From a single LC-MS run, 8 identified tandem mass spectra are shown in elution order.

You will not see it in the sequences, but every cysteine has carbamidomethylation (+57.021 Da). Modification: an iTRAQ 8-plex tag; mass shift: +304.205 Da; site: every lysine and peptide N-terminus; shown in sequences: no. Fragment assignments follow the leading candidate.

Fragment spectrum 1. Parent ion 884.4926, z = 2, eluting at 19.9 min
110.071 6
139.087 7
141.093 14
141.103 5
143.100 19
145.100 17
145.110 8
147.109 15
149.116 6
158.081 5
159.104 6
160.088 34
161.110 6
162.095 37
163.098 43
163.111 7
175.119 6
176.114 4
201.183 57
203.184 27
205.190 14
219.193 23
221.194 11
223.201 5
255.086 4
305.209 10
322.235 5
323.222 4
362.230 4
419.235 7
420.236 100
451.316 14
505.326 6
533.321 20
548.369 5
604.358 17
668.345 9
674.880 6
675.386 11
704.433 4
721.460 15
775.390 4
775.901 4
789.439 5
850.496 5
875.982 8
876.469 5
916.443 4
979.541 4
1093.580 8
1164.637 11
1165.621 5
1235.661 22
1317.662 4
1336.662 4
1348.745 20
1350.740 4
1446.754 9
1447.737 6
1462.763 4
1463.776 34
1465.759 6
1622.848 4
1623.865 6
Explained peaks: 451.316 [y_1] | 721.460 [y_3] | 850.496 [y_4] | 979.541 [y_5] | 1093.580 [y_6] | 1164.637 [y_7] | 1235.661 [y_8] | 1348.745 [y_9] | 674.880 [y_9^2] | 420.236 [b_1] | 533.321 [b_2] | 604.358 [b_3] | 675.386 [b_4] | 789.439 [b_5] | 1317.662 [b_9] | 704.433 [y_3-NH3] | 505.326 [a_2] | 875.982 [prec-NH3^2] | 305.209 [intact tag]
Candidate sequences: {"DIAANEENRK": "99%"}
Precursor error: -1.7 ppm

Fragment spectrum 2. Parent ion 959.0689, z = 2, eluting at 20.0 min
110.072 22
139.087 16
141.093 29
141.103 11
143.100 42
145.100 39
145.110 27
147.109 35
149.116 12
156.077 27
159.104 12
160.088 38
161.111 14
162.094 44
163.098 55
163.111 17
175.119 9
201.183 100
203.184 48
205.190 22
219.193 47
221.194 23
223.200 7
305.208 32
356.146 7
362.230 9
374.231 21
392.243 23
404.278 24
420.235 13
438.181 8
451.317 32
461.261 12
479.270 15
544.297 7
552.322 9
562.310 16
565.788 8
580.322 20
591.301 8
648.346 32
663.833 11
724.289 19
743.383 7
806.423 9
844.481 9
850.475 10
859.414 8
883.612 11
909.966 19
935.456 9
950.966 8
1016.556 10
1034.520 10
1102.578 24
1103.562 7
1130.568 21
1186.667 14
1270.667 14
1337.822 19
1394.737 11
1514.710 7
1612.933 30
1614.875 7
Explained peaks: 451.317 [y_1] | 883.612 [y_2] | 1337.822 [y_6] | 392.243 [b_1] | 479.270 [b_2] | 580.322 [b_3] | 806.423 [b_5] | 935.456 [b_6] | 1034.520 [b_7] | 461.261 [b_2-H2O] | 562.310 [b_3-H2O] | 552.322 [a_3] | 305.208 [intact tag]
Candidate sequences: {"SSTPEEVKK": "90%"}
Precursor error: -6.0 ppm

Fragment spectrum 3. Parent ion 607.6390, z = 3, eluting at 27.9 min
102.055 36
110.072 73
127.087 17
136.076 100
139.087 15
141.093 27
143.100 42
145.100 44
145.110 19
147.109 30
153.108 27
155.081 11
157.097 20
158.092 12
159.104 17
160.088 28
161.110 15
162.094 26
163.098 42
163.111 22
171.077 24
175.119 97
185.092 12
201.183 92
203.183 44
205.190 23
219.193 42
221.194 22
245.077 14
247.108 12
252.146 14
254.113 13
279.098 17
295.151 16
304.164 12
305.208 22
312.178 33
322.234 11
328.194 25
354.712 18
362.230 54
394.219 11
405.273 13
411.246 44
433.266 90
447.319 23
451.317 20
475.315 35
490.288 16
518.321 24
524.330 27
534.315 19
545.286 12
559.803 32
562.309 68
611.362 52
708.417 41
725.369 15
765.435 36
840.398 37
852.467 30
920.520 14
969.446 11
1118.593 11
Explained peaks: 175.119 [y_1] | 312.178 [y_2] | 411.246 [y_3] | 524.330 [y_4] | 611.362 [y_5] | 708.417 [y_6] | 354.712 [y_6^2] | 765.435 [y_7] | 852.467 [y_8] | 433.266 [b_1] | 562.309 [b_2] | 725.369 [b_3] | 840.398 [b_4] | 969.446 [b_5] | 158.092 [y_1-NH3] | 295.151 [y_2-NH3] | 394.219 [y_3-NH3] | 545.286 [b_2-NH3] | 405.273 [a_1] | 534.315 [a_2] | 127.087 [internal GP-CO] | 155.081 [internal GP] | 157.097 [internal PS-CO] | 185.092 [internal PS] | 245.077 [internal DE] | 279.098 [internal YD] | 102.055 [immonium E] | 110.072 [immonium H] | 136.076 [immonium Y]
Candidate sequences: {"QEYDESGPSIVHR": "99%"}
Precursor error: -3.1 ppm

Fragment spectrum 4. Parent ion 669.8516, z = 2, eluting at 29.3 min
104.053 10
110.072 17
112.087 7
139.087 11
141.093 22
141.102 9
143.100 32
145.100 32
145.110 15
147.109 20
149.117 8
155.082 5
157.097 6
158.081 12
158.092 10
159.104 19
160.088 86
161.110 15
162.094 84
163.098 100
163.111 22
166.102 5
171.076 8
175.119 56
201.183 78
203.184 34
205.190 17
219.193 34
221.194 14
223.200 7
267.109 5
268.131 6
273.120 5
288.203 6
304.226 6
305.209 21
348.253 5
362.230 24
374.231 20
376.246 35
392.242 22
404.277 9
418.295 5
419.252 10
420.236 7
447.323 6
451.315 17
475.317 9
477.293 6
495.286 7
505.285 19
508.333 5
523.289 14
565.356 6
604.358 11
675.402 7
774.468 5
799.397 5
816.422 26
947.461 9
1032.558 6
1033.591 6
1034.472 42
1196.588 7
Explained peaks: 175.119 [y_1] | 816.422 [y_8] | 947.461 [y_9] | 392.242 [b_1] | 523.289 [b_2] | 158.092 [y_1-NH3] | 273.120 [y_2-NH3] | 799.397 [y_8-NH3] | 495.286 [a_2] | 104.053 [immonium M] | 112.087 [immonium R-NH3]
Candidate sequences: {"SMPTSGALDR": "90%"}
Precursor error: -2.2 ppm

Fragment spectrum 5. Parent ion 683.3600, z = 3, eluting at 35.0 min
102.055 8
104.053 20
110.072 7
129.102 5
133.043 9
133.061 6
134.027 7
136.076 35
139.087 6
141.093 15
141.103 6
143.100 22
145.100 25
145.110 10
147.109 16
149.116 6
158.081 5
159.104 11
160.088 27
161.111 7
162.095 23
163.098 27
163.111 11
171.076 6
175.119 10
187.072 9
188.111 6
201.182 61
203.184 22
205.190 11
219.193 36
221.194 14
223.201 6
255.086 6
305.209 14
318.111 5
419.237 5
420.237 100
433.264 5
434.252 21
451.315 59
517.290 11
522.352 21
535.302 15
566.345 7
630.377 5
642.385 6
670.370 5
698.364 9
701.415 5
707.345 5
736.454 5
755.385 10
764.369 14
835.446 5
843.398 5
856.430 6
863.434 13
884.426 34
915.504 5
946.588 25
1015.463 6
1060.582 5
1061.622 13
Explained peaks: 451.315 [y_1] | 535.302 [b_2] | 707.345 [b_4] | 764.369 [b_5] | 863.434 [b_6] | 517.290 [b_2-H2O] | 835.446 [a_6] | 102.055 [immonium E] | 136.076 [immonium Y] | 305.209 [intact tag]
Candidate sequences: {"TEGDGVYTLNNEK": "90%"}
Precursor error: -5.0 ppm

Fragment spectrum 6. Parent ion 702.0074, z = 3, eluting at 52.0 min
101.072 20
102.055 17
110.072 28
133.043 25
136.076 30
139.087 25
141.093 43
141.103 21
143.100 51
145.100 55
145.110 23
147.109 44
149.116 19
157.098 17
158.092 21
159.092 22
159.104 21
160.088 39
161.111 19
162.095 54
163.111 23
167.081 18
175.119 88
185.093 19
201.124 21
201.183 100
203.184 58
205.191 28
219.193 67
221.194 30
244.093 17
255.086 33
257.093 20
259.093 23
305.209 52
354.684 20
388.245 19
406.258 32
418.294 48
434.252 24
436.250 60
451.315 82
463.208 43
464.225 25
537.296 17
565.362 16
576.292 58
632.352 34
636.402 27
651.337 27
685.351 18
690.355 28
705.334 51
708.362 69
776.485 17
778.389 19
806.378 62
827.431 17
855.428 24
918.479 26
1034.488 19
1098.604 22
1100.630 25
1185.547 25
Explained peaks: 175.119 [y_1] | 463.208 [y_3] | 576.292 [y_4] | 705.334 [y_5] | 806.378 [y_6] | 1034.488 [y_8] | 436.250 [b_1] | 537.296 [b_2] | 651.337 [b_3] | 708.362 [b_4] | 855.428 [b_5] | 1185.547 [b_9] | 158.092 [y_1-NH3] | 690.355 [b_4-H2O] | 827.431 [a_5] | 244.093 [internal GAD] | 101.072 [immonium Q] | 102.055 [immonium E] | 133.043 [immonium C(cam)] | 305.209 [intact tag]
Candidate sequences: {"MTNGFSGADLTEICQR": "99%"}
Precursor error: -1.3 ppm

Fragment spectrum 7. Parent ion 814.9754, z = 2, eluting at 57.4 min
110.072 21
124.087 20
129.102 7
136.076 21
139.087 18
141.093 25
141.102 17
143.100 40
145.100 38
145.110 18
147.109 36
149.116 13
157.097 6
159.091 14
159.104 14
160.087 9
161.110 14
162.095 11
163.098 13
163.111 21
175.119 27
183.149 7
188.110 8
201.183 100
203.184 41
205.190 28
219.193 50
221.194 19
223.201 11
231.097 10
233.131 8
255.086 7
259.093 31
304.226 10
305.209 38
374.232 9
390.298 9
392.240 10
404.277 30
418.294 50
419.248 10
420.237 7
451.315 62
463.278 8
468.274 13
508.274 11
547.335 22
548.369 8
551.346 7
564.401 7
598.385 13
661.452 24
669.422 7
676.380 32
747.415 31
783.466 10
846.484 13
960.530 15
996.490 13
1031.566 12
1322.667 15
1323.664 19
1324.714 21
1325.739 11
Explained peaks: 451.315 [y_1] | 598.385 [y_2] | 669.422 [y_3] | 783.466 [y_4] | 392.240 [y_4^2] | 418.294 [b_1] | 547.335 [b_2] | 676.380 [b_3] | 747.415 [b_4] | 846.484 [b_5] | 960.530 [b_6] | 1031.566 [b_7] | 390.298 [a_1]
Candidate sequences: {"IEEAVNAFK": "99%"}
Precursor error: -2.0 ppm

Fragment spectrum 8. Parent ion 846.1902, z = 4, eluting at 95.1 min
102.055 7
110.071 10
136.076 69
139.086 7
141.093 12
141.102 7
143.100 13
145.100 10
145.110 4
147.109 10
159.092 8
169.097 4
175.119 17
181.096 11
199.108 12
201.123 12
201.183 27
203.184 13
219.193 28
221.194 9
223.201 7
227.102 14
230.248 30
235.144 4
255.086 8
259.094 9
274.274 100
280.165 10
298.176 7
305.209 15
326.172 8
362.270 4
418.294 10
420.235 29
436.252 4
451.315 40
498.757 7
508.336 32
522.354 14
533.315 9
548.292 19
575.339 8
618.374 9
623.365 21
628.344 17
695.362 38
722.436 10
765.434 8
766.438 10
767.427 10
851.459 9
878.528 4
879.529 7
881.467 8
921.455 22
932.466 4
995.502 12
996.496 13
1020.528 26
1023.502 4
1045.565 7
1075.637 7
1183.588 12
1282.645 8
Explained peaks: 451.315 [y_1] | 508.336 [y_2] | 623.365 [y_3] | 722.436 [y_4] | 851.459 [y_5] | 420.235 [b_1] | 548.292 [b_2] | 695.362 [b_3] | 921.455 [b_5] | 1020.528 [b_6] | 1183.588 [b_7] | 1282.645 [b_8] | 280.165 [internal VPT-H2O] | 298.176 [internal VPT] | 102.055 [immonium E] | 136.076 [immonium Y] | 305.209 [intact tag]
Candidate sequences: {"DQFPEVYVPTVFENYVADIEVDGK": "90%"}
Precursor error: +1.2 ppm

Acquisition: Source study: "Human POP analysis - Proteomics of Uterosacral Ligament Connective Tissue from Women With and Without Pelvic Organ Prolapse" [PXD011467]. The specimen is from Homo sapiens. Sample details: material: uterosacral ligament connective tissue. Proteolytic enzyme: trypsin. Spectra were acquired on Q Exactive.